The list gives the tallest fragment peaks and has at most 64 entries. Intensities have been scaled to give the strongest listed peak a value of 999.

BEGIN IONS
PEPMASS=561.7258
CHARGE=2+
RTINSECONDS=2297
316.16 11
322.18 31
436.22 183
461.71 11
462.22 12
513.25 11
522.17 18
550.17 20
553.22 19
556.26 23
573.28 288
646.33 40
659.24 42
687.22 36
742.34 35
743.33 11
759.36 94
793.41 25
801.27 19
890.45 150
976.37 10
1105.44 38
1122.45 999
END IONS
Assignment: C(pyrocam)GYWHNFR [likely]
Neutral mass: 1121.437 Da
What each peak is:
ion	m/z
y(2)	322.18
y(3)	436.22
y(6)^2+	461.71
b(4)	550.17
y(4)-NH3	556.26
y(4)	573.28
a(5)	659.24
b(5)	687.22
y(5)-NH3	742.34
y(5)	759.36
b(6)	801.27
prec	1122.45

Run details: The digest was prepared with trypsin.